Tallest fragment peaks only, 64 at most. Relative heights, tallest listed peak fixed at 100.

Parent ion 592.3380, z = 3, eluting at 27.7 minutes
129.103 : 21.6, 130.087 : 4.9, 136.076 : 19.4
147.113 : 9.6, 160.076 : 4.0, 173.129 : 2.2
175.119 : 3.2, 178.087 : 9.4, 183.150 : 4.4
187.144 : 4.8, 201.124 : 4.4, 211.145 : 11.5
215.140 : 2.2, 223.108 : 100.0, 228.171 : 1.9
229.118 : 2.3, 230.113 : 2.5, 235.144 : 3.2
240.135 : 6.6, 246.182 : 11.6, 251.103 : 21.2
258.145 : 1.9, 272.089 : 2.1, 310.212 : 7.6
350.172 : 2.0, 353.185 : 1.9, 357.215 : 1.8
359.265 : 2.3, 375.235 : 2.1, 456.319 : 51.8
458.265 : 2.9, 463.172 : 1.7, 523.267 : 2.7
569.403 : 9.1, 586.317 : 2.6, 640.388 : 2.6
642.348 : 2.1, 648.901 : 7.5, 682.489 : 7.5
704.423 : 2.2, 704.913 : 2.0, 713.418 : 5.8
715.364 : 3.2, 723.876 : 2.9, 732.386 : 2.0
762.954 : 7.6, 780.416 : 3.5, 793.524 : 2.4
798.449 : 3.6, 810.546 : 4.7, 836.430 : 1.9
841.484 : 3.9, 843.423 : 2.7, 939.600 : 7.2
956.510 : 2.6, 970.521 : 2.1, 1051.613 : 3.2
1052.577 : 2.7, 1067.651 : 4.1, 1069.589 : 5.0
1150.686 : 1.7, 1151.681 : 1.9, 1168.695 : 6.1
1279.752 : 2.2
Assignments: 147.113: y1+ +K | 246.182: y2+ +V | 359.265: y3+ +L | 456.319: y4+ +P | 569.403: y5+ +I | 682.489: y6+ +L | 810.546: y7+ +Q | 1067.651: y9+ +QE | 1168.695: y10+ +T | 648.901: y11++ +K | 713.418: y12++ +E | 762.954: y13++ +V | 251.103: b2+ +SY | 350.172: b3+ +V | 129.103: y1-H2O+ | 130.087: y1-NH3+ | 228.171: y2-H2O+ | 793.524: y7-NH3+ | 1150.686: y10-H2O+ | 640.388: y11-NH3++ | 704.913: y12-NH3++ | 223.108: a2+ | 183.150: IP-CO internal | 201.124: VE-CO internal | 211.145: IP internal | 229.118: VE internal | 230.113: TQ internal | 240.135: EK-H2O internal | 258.145: EK internal | 310.212: PLV internal | 357.215: VEK internal | 458.265: VEKT internal | 136.076: imm. Y | 1151.681: y10-H2O+ isotope
Peptide matches:
- SYVEKTQEQLIPLVK | 99%
Theoretical neutral mass: 1773.9877 Da
Cleavages seen: 12 of 14
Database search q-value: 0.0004

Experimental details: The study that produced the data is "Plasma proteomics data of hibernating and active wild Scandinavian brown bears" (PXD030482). Taxonomy: Ursus arctos arctos. The sample: material: blood plasma (EDTA); extract: 50K MWCO filter permeate. The peptides result from digestion with trypsin. Note that the data were acquired on Q Exactive HF with HCD fragmentation.